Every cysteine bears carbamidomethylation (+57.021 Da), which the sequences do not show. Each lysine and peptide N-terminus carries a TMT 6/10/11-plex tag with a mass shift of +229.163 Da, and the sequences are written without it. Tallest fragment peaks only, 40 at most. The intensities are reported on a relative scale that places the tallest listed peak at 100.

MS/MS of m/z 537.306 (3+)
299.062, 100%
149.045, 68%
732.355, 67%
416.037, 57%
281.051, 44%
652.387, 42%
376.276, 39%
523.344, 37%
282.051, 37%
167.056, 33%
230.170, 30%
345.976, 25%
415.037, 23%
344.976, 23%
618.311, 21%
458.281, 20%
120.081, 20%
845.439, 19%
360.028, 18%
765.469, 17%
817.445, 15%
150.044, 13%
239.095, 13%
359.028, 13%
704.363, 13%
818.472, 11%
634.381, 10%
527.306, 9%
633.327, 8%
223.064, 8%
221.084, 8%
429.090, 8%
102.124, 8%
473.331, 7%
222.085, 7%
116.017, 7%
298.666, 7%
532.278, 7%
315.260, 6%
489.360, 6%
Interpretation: IDCNLLEFK
Probability correct: 0.99
Theoretical neutral mass: 1608.8951 Da
Bond coverage: 7 of 8
Observed mass: 1608.896 Da
Fragment ions:
299.062, 100% [n/a]
149.045, 68% [n/a]
732.355, 67% [b4]
416.037, 57% [n/a]
281.051, 44% [n/a]
652.387, 42% [y3]
376.276, 39% [y1]
523.344, 37% [y2]
282.051, 37% [n/a]
167.056, 33% [n/a]
230.170, 30% [tag ion]
345.976, 25% [n/a]
415.037, 23% [n/a]
344.976, 23% [n/a]
618.311, 21% [b3]
458.281, 20% [b2]
120.081, 20% [imm F]
845.439, 19% [b5]
360.028, 18% [n/a]
765.469, 17% [y4]
817.445, 15% [a5]
150.044, 13% [n/a]
239.095, 13% [n/a]
359.028, 13% [n/a]
704.363, 13% [a4]
818.472, 11% [n/a]
634.381, 10% [y3-H2O]
527.306, 9% [n/a]
633.327, 8% [n/a]
223.064, 8% [n/a]
221.084, 8% [n/a]
429.090, 8% [n/a]
102.124, 8% [n/a]
473.331, 7% [n/a]
222.085, 7% [n/a]
116.017, 7% [n/a]
298.666, 7% [n/a]
532.278, 7% [n/a]
315.260, 6% [a1]
489.360, 6% [n/a]

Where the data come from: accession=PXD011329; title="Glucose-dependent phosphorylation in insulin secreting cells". The sample derives from Rattus norvegicus. Enzymatic digestion was performed using trypsin. Mass spectrometer: LTQ Orbitrap Elite.